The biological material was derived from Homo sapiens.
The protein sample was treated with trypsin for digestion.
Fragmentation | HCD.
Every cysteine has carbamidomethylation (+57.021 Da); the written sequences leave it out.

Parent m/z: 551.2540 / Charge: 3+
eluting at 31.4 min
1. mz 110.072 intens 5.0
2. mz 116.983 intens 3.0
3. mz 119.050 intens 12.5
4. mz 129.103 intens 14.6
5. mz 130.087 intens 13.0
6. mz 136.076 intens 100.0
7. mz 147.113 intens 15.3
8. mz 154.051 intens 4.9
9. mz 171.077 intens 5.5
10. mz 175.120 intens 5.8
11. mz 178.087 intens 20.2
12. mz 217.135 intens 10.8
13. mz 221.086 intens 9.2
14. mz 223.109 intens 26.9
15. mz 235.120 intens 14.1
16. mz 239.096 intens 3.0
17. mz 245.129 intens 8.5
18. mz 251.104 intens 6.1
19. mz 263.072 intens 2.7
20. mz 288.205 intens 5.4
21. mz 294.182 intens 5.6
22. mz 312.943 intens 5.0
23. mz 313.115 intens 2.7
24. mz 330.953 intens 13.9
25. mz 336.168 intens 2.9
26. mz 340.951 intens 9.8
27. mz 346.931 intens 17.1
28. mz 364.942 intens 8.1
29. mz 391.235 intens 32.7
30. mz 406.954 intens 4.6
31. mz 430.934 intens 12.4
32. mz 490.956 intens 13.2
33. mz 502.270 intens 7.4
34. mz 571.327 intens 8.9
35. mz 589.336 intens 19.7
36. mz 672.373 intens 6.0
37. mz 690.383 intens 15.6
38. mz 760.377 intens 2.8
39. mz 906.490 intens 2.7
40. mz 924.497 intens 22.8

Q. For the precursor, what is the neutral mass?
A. Evaluating 3 × (m/z − 1.00728) gives 1650.740 Da.

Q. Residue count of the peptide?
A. Residues: 14.

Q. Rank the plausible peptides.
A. YSM(+15.99)DNTPHTPTPFK
Match probability: 99%

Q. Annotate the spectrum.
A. y1+ at 147.113, y2+ at 294.182, y3+ at 391.235, y5+ at 589.336, y6+ at 690.383, y8+ at 924.497, b2+ at 251.104, y1-H2O+ at 129.103, y1-NH3+ at 130.087, y5-H2O+ at 571.327, y6-H2O+ at 672.373, y8-H2O+ at 906.490, a2+ at 223.109, int(PF-CO) at 217.135, int(PH) at 235.120, int(PF) at 245.129, int(M(+15.99)D) at 263.072, int(TPH) at 336.168, imm(H) at 110.072, imm(Y) at 136.076

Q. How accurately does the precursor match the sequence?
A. Calculated m/z: 551.2522; error: +3.2 ppm.

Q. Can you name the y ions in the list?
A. y1, y2, y3, y5, y6 and y8.